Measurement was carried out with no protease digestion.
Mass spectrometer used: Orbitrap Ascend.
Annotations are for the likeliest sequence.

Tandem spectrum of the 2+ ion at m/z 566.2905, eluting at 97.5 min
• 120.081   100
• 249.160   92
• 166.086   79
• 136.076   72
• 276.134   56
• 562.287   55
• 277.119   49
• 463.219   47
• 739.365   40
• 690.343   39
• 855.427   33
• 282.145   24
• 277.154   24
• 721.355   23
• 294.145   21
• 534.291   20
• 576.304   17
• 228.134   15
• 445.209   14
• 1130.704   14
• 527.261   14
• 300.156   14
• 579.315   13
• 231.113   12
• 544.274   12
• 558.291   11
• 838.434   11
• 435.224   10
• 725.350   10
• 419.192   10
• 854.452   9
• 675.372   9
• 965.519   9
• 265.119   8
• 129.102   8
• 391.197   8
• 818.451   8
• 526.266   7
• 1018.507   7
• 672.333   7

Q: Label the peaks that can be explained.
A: 166.086 [y1] | 294.145 [y2] | 855.427 [y7] | 277.154 [b2] | 576.304 [b5] | 739.365 [b6] | 838.434 [b7] | 276.134 [y2-H2O] | 277.119 [y2-NH3] | 558.291 [b5-H2O] | 721.355 [b6-H2O] | 249.160 [a2] | 228.134 [VQ internal] | 265.119 [TY internal] | 282.145 [PTT-H2O internal] | 300.156 [PTT internal] | 391.197 [YVQ internal] | 463.219 [YPTT internal] | 562.287 [PTTYV internal] | 690.343 [PTTYVQ internal] | 120.081 [imm. F] | 136.076 [imm. Y]

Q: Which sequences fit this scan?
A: IYPTTYVQF 99%

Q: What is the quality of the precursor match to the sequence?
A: Against the calculated m/z of 566.2897, the error is +1.4 ppm.

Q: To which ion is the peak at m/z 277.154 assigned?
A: It is b2 at m/z 277.154: the first 2 residues (IY), charge 1+.

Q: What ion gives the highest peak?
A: The annotation at m/z 120.081 is imm. F, which stands for the immonium ion of phenylalanine.